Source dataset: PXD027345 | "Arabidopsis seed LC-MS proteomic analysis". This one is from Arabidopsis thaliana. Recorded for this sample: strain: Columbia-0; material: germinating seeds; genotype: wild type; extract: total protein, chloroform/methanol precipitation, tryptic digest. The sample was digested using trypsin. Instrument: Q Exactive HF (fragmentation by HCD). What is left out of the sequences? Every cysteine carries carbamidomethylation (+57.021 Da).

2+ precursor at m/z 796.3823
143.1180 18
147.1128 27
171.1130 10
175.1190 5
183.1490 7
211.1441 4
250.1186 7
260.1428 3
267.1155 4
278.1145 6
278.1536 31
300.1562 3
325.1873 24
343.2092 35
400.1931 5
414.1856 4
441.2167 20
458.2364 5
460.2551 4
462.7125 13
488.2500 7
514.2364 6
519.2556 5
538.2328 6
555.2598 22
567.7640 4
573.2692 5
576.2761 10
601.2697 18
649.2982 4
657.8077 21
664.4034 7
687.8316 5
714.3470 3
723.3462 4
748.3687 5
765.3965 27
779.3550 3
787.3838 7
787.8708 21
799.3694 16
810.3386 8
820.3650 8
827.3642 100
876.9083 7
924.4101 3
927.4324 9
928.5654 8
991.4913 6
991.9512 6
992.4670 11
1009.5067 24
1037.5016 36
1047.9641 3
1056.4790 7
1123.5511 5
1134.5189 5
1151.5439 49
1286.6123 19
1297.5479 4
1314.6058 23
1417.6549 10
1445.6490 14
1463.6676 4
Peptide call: RNENSPEPINYMK
P(correct): 99%
Lower-ranked matches: n/a
Precursor mass error: +2.5 ppm
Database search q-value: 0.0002
Residues whose order the peaks leave open: R1-E3, P6-E7
Fragment annotation: 147.1128: y1, 183.1490: internal PI-CO, 211.1441: internal PI, 250.1186: internal NY-CO, 260.1428: y2-H2O, 278.1145: internal NY, 278.1536: y2, 325.1873: internal PIN, 400.1931: b3, 414.1856: b7 2+, 441.2167: y3, 462.7125: b8 2+, 488.2500: internal PINY, 514.2364: b4, 519.2556: b9 2+, 538.2328: y4-NH3, 555.2598: y4, 567.7640: b10-NH3 2+, 576.2761: b10 2+, 601.2697: b5, 649.2982: b11-NH3 2+, 657.8077: b11 2+, 714.3470: internal PEPINY, 748.3687: y6-NH3, 765.3965: y6, 787.8708: parent-NH3 2+, 799.3694: a7, 810.3386: b7-NH3, 827.3642: b7, 924.4101: b8, 991.4913: y8, 1009.5067: a9, 1037.5016: b9, 1123.5511: a10, 1134.5189: b10-NH3, 1151.5439: b10, 1286.6123: a11, 1314.6058: b11, 1417.6549: a12, 1445.6490: b12